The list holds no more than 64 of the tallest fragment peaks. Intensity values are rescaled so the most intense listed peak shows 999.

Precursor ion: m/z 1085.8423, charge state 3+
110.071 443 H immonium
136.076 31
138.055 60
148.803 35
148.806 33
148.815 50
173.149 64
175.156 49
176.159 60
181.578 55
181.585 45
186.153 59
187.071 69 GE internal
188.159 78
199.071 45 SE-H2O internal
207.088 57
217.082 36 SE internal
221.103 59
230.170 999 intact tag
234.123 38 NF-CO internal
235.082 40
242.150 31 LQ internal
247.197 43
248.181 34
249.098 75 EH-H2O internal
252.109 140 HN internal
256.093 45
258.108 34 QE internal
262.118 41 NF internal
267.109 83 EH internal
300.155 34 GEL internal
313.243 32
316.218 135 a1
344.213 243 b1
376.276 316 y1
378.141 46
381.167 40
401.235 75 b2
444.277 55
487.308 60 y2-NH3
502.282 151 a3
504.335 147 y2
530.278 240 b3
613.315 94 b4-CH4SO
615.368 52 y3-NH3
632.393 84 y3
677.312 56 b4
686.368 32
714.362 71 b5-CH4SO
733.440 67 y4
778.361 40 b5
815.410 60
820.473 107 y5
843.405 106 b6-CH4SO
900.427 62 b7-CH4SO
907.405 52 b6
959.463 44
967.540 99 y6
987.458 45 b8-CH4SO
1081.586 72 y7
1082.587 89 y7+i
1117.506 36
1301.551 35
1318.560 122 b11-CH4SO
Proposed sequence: [+229.1629]-NGEM[+15.9949]TEGSESDVGELQEHNFSTQQK[+229.1629] - high, 99%
Elemental formula: C128[13C]8H213N35[15N]2O53S; Calculated monoisotopic mass: 3254.5039 Da; Matched intensity: 78%; Bonds covered: 13 of 24; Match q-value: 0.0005; Protein's organism: Plasmodium falciparum; Residues the ladder does not order: G7-H18

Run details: The sample derives from Plasmodium falciparum 3D7. Sample conditions: strain: 3D7 DiCre PP7-HA:loxP; material: schizonts (saponin-lysed parasite pellet); medium: RPMI 1640 with Albumax II in human erythrocytes; extract: SMOAC phosphopeptide enrichment, basic reversed-phase fractionation; tmt channels: vehicle (DMSO) vs rapamycin-induced PP7 disruption, 5 each; fraction: fraction 4. The sample was digested using trypsin. The instrument was Orbitrap Eclipse, and the fragmentation method was HCD.